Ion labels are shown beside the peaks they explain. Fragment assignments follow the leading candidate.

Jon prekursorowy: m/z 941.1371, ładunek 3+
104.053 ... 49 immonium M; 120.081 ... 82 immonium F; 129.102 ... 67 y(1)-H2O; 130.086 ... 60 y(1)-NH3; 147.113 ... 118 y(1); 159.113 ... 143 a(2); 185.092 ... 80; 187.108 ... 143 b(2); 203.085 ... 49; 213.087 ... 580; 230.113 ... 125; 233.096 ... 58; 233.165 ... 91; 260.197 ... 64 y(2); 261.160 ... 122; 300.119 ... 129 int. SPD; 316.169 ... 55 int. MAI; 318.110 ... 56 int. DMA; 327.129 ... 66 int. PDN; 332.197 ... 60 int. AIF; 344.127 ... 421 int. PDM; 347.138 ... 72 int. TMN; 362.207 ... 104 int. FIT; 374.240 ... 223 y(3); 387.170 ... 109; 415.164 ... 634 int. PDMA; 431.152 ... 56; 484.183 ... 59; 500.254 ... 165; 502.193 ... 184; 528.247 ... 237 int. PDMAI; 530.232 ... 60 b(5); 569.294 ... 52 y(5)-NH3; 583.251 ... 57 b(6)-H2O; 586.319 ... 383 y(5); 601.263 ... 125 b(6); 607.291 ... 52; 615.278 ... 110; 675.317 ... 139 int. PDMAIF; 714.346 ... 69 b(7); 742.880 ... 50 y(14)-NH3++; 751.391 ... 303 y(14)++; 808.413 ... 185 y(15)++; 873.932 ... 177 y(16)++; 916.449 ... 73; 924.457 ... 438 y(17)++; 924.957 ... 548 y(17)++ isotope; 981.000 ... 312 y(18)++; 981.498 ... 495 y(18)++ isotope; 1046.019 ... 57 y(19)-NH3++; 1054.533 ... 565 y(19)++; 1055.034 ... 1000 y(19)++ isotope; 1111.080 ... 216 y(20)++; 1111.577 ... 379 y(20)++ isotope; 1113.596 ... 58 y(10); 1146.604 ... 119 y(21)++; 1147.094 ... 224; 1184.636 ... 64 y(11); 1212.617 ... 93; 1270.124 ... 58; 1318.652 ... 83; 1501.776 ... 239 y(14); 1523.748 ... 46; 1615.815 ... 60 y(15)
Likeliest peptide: VSPDMAIFITMNPGYAGRSNLPDNLK
Reliability: high
Could also be: none
Molecular formula: C124H197N33O38S2
Backbone bonds with an ion: 15 of 25
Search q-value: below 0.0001
From protein: Cytoplasmic dynein 1 heavy chain 1 (Dync1h1, Q9JHU4)
Neutral mass: 2820.389 Da
Order taken from the database: V1-S2, P3-M5, P13-Y15, G17-L21, P22-D23

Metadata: The sample comes from Mus musculus. Experimental condition: strain: C57BL/10J; extract: SDS lysate, MED FASP LysC and trypsin digest. Protease used: trypsin. Fragmentation: HCD; instrument: Q Exactive HF.